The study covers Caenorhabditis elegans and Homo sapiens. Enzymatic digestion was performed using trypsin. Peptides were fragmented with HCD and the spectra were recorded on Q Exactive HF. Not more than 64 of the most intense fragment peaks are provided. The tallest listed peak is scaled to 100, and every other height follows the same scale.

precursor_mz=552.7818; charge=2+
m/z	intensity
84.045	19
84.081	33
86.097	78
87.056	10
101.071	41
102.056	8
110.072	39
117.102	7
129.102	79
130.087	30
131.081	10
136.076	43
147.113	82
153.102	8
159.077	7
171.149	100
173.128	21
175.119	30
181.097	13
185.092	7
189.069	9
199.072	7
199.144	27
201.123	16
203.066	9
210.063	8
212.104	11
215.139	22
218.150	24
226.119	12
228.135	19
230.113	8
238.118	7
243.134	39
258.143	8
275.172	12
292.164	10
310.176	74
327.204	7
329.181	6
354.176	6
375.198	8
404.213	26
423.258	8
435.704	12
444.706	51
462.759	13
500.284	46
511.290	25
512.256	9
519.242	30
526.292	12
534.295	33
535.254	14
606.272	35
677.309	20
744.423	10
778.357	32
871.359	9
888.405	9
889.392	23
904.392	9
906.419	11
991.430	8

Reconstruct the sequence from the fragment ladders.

Charge 2+ and m/z 552.7818 put the neutral mass of the precursor at 1103.549 Da.

In the y series, reading runs from the C-terminus and begins at water plus a proton (19.018):
y1 147.113: +128.095 = K
y2 218.150: +71.037 = A
y ion 404.213: +186.063 = a gap, perhaps W, or A + D, or E + G
y ion 519.242: +115.029 = perhaps D
y ion 606.272: +87.030 = S
y ion 677.309: +71.037 = A
y ion 778.357: +101.048 = T
y ion 906.419: +128.062 = Q
From the final y ion to the full peptide (MH+): 198.14 = perhaps V + V

b ladder (N-terminus first), start = proton (1.007):
b2 199.144: +198.137 = perhaps V + V
b3 327.204: +128.060 = Q

Combined: [198.137 Da]QTAS[115.029 Da][186.063 Da]AK. These steps give only the mass of each gap.

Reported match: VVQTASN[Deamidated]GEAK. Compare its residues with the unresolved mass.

VV accounts for the 198.137 gap (calc. 198.137).
N[Deamidated] accounts for the 115.029 gap (calc. 115.027).
GE accounts for the 186.063 gap (calc. 186.064).
Calculated mass 1103.546 Da; observed 1103.549 Da.

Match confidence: very strong
Interpreted peaks: 84.045 -> E-H2O immonium; 84.081 -> K-NH3 immonium; 101.071 -> Q immonium; 102.056 -> E immonium; 129.102 -> y1-H2O+; 130.087 -> y1-NH3+; 131.081 -> internal-AS-CO; 147.113 -> y1+; 159.077 -> internal-AS; 171.149 -> a2+; 199.144 -> b2+; 201.123 -> y2-NH3+; 203.066 -> internal-SN[Deamidated]; 212.104 -> internal-QT-H2O; 218.150 -> y2+; 228.135 -> internal-VQ; 230.113 -> internal-QT; 310.176 -> b3-NH3+; 327.204 -> b3+; 329.181 -> y3-H2O+; 404.213 -> y4+; 444.706 -> y9-H2O++; 519.242 -> y5+; 606.272 -> y6+; 677.309 -> y7+; 778.357 -> y8+; 888.405 -> y9-H2O+; 889.392 -> y9-NH3+; 906.419 -> y9+